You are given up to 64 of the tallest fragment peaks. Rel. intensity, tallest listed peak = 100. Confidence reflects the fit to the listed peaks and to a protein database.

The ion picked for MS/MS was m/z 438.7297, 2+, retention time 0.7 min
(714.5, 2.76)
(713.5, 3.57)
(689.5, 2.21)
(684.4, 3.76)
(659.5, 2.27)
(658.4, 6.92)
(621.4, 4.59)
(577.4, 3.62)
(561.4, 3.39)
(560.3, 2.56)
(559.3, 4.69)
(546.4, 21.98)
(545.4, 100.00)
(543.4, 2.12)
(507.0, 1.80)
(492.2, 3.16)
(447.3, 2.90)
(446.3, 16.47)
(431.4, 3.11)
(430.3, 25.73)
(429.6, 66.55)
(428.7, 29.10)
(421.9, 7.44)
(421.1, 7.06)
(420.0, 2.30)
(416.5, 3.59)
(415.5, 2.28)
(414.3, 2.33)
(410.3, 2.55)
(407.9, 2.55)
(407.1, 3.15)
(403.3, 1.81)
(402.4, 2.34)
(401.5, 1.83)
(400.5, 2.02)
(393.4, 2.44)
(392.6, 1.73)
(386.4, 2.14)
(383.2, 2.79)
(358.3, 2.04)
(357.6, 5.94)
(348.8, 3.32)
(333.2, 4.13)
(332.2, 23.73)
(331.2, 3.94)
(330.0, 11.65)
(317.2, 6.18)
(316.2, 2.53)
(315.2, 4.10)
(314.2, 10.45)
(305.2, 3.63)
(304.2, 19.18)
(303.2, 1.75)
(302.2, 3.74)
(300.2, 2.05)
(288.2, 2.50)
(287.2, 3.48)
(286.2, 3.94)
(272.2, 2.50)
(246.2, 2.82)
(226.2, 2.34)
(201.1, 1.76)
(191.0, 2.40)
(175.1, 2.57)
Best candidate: W[Dioxidation]IVEAAR
Posterior probability: 90%
Modified residues: dioxidation on W1
Calculated monoisotopic mass: 875.4501 Da
Precursor mass error: -6.0 ppm
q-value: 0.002
Precursor neutral mass: 875.445 Da
Stretches of unproven order: none
Labelled peaks:
(714.5, 2.76) <?>
(713.5, 3.57) <?>
(689.5, 2.21) <?>
(684.4, 3.76) <b6-H2O>
(659.5, 2.27) <y6 isotope>
(658.4, 6.92) <y6>
(621.4, 4.59) <?>
(577.4, 3.62) <?>
(561.4, 3.39) <?>
(560.3, 2.56) <?>
(559.3, 4.69) <?>
(546.4, 21.98) <y5 isotope>
(545.4, 100.00) <y5>
(543.4, 2.12) <?>
(507.0, 1.80) <?>
(492.2, 3.16) <?>
(447.3, 2.90) <y4 isotope>
(446.3, 16.47) <y4>
(431.4, 3.11) <?>
(430.3, 25.73) <?>
(429.6, 66.55) <precursor-H2O^2+>
(428.7, 29.10) <?>
(421.9, 7.44) <?>
(421.1, 7.06) <?>
(420.0, 2.30) <?>
(416.5, 3.59) <?>
(415.5, 2.28) <?>
(414.3, 2.33) <?>
(410.3, 2.55) <?>
(407.9, 2.55) <?>
(407.1, 3.15) <?>
(403.3, 1.81) <?>
(402.4, 2.34) <?>
(401.5, 1.83) <?>
(400.5, 2.02) <?>
(393.4, 2.44) <?>
(392.6, 1.73) <?>
(386.4, 2.14) <?>
(383.2, 2.79) <?>
(358.3, 2.04) <?>
(357.6, 5.94) <?>
(348.8, 3.32) <?>
(333.2, 4.13) <?>
(332.2, 23.73) <b2>
(331.2, 3.94) <?>
(330.0, 11.65) <y6^2+>
(317.2, 6.18) <y3>
(316.2, 2.53) <?>
(315.2, 4.10) <?>
(314.2, 10.45) <b2-H2O>
(305.2, 3.63) <?>
(304.2, 19.18) <a2>
(303.2, 1.75) <?>
(302.2, 3.74) <?>
(300.2, 2.05) <y3-NH3>
(288.2, 2.50) <?>
(287.2, 3.48) <?>
(286.2, 3.94) <?>
(272.2, 2.50) <?>
(246.2, 2.82) <y2>
(226.2, 2.34) <?>
(201.1, 1.76) <?>
(191.0, 2.40) <a1>
(175.1, 2.57) <y1>

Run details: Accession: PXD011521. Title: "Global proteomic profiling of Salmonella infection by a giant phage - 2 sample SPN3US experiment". Proteins were proteolysed with trypsin. Instrument: LTQ Orbitrap Velos. Fragments were measured at unit resolution, so match them within 0.5 m/z.